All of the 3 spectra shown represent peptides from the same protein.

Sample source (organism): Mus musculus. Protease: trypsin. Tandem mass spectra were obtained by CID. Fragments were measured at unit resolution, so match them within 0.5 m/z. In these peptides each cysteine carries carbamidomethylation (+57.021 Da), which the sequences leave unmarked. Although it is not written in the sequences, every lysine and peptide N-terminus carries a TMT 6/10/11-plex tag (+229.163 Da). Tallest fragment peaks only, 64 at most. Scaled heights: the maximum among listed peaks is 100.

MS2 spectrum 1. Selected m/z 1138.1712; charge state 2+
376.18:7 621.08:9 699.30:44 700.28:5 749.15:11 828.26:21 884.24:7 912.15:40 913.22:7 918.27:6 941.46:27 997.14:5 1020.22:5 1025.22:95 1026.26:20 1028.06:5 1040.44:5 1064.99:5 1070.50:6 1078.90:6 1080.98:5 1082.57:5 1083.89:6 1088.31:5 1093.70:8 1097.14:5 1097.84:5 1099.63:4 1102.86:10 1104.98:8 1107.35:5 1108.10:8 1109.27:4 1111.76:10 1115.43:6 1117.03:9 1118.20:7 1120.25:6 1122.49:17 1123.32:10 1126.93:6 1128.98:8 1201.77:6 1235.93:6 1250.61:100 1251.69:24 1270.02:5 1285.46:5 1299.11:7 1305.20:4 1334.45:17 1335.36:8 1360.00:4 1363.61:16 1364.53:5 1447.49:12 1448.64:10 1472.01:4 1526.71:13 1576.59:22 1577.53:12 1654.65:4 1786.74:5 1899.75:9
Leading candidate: DFEQYLPLVIEPLIK, very high
Marked peaks: {"y1": 376.18, "y4": 699.30, "y5": 828.26, "y6": 941.46, "y7": 1040.44, "y9": 1250.61, "y10": 1363.61, "y11": 1526.71, "y12": 1654.65, "b3": 621.08, "b4": 749.15, "b5": 912.15, "b6": 1025.22, "b7": 1122.49, "b9": 1334.45, "b10": 1447.49, "b11": 1576.59, "b13": 1786.74, "b14": 1899.75, "a5": 884.24, "p-H2O++": 1128.98, "y4 iso1": 700.28, "b5 iso1": 913.22, "b6 iso1": 1026.26, "b7 iso1": 1123.32, "y9 iso1": 1251.69, "b9 iso1": 1335.36, "y10 iso1": 1364.53, "b10 iso1": 1448.64, "b11 iso1": 1577.53}

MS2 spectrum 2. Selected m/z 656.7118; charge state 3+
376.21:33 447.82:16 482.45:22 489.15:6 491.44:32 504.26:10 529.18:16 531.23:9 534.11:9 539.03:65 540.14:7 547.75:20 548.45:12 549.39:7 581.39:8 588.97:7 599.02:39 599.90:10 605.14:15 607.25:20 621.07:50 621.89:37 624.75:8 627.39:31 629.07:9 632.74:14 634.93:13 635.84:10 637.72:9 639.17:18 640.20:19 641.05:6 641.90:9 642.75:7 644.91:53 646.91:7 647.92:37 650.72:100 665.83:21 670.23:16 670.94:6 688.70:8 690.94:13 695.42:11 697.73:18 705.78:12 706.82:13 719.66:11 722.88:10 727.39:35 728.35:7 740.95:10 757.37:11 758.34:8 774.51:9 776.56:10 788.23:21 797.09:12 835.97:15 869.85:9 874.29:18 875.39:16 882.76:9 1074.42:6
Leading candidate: VSDILHSLFSTYK, very high
Marked peaks: {"y1": 376.21, "y2": 539.03, "y3": 640.20, "y4": 727.39, "y5": 874.29, "y7": 1074.42, "y10++": 719.66, "b3": 531.23, "b5": 757.37, "b6++": 447.82, "b7++": 491.44, "b8++": 547.75, "b9++": 621.07, "b12++": 797.09, "p-H2O+++": 650.72, "y2 iso1": 540.14, "y3 iso1": 641.05, "y4 iso1": 728.35}

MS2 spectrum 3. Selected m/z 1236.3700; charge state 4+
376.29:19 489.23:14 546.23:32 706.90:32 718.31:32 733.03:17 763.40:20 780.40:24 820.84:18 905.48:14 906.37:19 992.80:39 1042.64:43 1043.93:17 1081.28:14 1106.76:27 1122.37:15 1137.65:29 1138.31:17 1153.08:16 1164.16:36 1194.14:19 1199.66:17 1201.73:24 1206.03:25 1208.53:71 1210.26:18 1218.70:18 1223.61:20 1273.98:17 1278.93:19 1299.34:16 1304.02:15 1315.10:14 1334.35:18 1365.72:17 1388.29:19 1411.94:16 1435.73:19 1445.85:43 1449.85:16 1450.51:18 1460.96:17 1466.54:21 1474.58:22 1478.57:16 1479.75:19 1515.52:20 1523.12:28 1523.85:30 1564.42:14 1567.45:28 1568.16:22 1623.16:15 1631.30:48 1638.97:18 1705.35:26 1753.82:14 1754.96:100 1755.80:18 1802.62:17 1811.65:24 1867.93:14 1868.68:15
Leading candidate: TASAKPDVALLDTQDVENMSDDDGWQFVNLGDQQSFGIK, very high
Marked peaks: {"y1": 376.29, "y3": 546.23, "y5": 780.40, "y9": 1208.53, "y11": 1435.73, "y11++": 718.31, "y14++": 905.48, "y19++": 1199.66, "y22++": 1365.72, "y24++": 1479.75, "b10++": 706.90, "b12++": 820.84, "b15++": 992.80, "b16++": 1042.64, "b18++": 1164.16, "b22++": 1388.29, "b23++": 1445.85, "b24++": 1474.58, "b25++": 1567.45, "b26++": 1631.30, "b29++": 1811.65, "b30++": 1867.93, "y2 or b3": 489.23, "b11++ or y5-NH3": 763.40}

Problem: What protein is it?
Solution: Ran-binding protein 6 (Ranbp6, Q8BIV3).

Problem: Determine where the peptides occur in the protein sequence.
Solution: DFEQYLPLVIEPLIK (626-640), TASAKPDVALLDTQDVENMSDDDGWQFVNLGDQQSFGIK (641-679), VSDILHSLFSTYK (850-862).

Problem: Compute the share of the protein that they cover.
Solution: Coverage 6% (67/1105 residues).